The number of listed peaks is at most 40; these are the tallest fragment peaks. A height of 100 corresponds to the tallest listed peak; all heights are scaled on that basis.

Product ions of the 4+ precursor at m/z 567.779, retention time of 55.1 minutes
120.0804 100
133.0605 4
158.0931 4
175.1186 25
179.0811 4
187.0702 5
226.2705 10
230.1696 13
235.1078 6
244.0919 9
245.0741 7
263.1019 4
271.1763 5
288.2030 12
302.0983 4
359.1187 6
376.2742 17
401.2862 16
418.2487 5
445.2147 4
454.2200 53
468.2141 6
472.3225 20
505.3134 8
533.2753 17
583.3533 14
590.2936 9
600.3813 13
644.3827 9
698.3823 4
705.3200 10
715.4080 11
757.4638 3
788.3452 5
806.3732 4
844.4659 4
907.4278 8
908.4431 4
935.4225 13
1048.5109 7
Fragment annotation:
175.1186 → y1
288.2030 → y2
401.2862 → y3
472.3225 → y4
600.3813 → y5
715.4080 → y6
418.2487 → b2
935.4225 → b7
1048.5109 → b8
158.0931 → y1-NH3
271.1763 → y2-NH3
583.3533 → y5-NH3
698.3823 → y6-NH3
844.4659 → y7-H2O
907.4278 → a7
187.0702 → int(GE)
235.1078 → int(DF-CO)
244.0919 → int(DQ)
245.0741 → int(ED)
263.1019 → int(DF)
302.0983 → int(GED)
359.1187 → int(GGED)
120.0804 → imm F
230.1696 → whole tag
Proposed peptide: [+229.1629]-STN[-17.0265]GDTFLGGEDFDQALLR (favoured)
Neutral mass: 2267.087 Da

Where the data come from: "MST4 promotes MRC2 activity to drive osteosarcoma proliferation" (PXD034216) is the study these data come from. The biological material was derived from Homo sapiens. Enzyme: trypsin. Which instrument and fragmentation? Orbitrap Fusion and HCD.